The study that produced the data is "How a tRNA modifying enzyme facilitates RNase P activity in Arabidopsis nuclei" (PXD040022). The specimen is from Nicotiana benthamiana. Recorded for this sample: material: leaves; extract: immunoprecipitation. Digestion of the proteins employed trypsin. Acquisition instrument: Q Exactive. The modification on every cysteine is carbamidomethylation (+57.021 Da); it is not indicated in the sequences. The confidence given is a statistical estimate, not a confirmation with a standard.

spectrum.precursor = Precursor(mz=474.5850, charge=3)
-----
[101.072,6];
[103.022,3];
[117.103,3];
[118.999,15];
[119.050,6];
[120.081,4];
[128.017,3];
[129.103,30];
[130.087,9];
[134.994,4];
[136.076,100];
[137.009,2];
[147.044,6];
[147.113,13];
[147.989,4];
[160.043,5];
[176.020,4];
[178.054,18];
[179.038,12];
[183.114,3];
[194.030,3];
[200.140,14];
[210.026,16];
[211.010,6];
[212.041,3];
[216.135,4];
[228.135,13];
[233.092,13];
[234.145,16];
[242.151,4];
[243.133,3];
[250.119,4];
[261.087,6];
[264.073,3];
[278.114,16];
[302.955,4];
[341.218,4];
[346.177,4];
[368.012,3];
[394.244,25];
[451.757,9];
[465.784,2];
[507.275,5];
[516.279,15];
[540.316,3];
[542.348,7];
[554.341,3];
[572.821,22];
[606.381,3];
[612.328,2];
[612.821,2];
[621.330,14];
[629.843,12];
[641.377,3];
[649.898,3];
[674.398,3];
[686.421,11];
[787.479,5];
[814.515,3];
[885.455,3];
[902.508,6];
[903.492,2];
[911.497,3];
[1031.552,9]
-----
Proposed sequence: YNIEDIRQGVSK - 99%
Mods: none | Elemental formula: C61H100N18O21 | Monoisotopic mass: 1420.7310 Da | Precursor error: +1.5 ppm | Share of listed intensity explained: 64% | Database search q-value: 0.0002 | Measured neutral mass: 1420.733 Da | Order not fixed by the main ion series: R7-V10
Ions assigned:
-----
[101.072,6] imm. Q;
[103.022,3] none;
[117.103,3] none;
[118.999,15] none;
[119.050,6] none;
[120.081,4] none;
[128.017,3] none;
[129.103,30] y1-H2O;
[130.087,9] y1-NH3;
[134.994,4] none;
[136.076,100] imm. Y;
[137.009,2] none;
[147.044,6] none;
[147.113,13] y1;
[147.989,4] none;
[160.043,5] none;
[176.020,4] none;
[178.054,18] none;
[179.038,12] none;
[183.114,3] none;
[194.030,3] none;
[200.140,14] internal NI-CO;
[210.026,16] none;
[211.010,6] none;
[212.041,3] none;
[216.135,4] y2-H2O;
[228.135,13] internal NI;
[233.092,13] none;
[234.145,16] y2;
[242.151,4] none;
[243.133,3] internal IE;
[250.119,4] a2;
[261.087,6] b2-NH3;
[264.073,3] none;
[278.114,16] b2;
[302.955,4] none;
[341.218,4] none;
[346.177,4] none;
[368.012,3] none;
[394.244,25] y7++;
[451.757,9] y8++;
[465.784,2] none;
[507.275,5] y9-H2O++;
[516.279,15] y9++;
[540.316,3] none;
[542.348,7] none;
[554.341,3] none;
[572.821,22] y10++;
[606.381,3] none;
[612.328,2] none;
[612.821,2] none;
[621.330,14] y11-NH3++;
[629.843,12] y11++;
[641.377,3] none;
[649.898,3] none;
[674.398,3] y6;
[686.421,11] none;
[787.479,5] y7;
[814.515,3] none;
[885.455,3] none;
[902.508,6] y8;
[903.492,2] none;
[911.497,3] none;
[1031.552,9] y9
-----